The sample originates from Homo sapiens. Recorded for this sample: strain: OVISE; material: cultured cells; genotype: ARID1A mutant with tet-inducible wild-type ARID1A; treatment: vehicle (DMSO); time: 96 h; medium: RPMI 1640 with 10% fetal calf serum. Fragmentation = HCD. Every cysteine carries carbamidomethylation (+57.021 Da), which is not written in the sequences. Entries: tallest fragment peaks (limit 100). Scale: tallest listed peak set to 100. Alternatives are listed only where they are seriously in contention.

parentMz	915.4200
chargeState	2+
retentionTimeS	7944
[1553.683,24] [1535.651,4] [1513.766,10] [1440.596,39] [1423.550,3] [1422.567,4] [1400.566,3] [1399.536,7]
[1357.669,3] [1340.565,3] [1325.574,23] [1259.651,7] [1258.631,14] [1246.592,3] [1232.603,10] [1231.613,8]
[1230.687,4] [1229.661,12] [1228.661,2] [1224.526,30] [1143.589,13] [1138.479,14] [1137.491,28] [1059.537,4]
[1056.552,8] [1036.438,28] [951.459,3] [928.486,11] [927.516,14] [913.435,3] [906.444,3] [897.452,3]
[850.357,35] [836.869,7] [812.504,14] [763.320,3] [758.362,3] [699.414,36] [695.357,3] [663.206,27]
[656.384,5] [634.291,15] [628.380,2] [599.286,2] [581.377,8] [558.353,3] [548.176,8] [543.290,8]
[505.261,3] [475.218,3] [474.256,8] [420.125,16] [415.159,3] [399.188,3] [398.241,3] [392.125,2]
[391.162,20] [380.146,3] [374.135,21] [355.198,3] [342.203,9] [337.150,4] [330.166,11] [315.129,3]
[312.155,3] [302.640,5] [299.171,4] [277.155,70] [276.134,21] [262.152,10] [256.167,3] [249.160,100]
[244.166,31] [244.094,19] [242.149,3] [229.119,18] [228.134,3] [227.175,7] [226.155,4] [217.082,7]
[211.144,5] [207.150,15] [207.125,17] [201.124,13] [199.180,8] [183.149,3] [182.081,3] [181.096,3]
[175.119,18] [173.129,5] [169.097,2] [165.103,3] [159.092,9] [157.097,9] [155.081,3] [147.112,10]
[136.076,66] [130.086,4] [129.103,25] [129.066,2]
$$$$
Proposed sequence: YLLDTSTWSECTEPK, probability 99%
Elemental formula: C80H120N18O29S
Mass error: +3.6 ppm
Bonds covered: 12 of 14
Precursor neutral mass: 1828.825 Da
Explained peaks: 129.103 (y1-H2O); 130.086 (y1-NH3); 136.076 (imm Y); 147.112 (y1); 159.092 (imm W); 199.180 (int(LL-CO)); 201.124 (int(LD-CO)); 217.082 (int(DT)); 226.155 (y2-H2O); 227.175 (int(LL)); 229.119 (int(LD)); 244.166 (y2); 249.160 (a2); 277.155 (b2); 312.155 (int(LDT-H2O)); 330.166 (int(LDT)); 342.203 (int(LLD)); 355.198 (y3-H2O); 474.256 (y4); 505.261 (b4); 634.291 (y5); 763.320 (y6); 850.357 (y7); 1036.438 (y8); 1137.491 (y9); 1224.526 (y10); 1325.574 (y11); 1422.567 (y12-H2O); 1423.550 (y12-NH3); 1440.596 (y12); 1535.651 (y13-H2O); 1553.683 (y13)